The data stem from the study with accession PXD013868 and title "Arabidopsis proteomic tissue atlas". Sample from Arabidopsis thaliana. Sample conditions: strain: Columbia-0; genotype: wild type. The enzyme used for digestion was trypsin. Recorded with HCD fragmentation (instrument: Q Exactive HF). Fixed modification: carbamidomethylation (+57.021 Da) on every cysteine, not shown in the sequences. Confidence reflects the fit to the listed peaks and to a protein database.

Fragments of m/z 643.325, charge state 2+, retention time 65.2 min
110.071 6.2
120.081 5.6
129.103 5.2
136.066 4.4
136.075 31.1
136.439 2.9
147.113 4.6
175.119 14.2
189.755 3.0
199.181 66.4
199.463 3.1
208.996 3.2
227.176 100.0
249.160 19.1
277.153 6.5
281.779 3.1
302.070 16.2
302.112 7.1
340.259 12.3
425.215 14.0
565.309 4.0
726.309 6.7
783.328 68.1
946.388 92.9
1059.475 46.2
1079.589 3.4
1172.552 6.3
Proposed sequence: ILIYGGEDSYR - 99%
PTMs: none
Chemical formula: C58H88N14O19
Observed mass: 1284.635 Da
Residues the ladder does not order: G6-D8, S9-Y10
Marked peaks: [(227.176, "b2"), (946.388, "y8"), (783.328, "y7"), (199.181, "a2"), (1059.475, "y9"), (136.075, "imm. Y"), (249.160, "int IY-28"), (175.119, "y1"), (425.215, "y3"), (340.259, "b3"), (726.309, "y6"), (277.153, "int IY"), (1172.552, "y10")]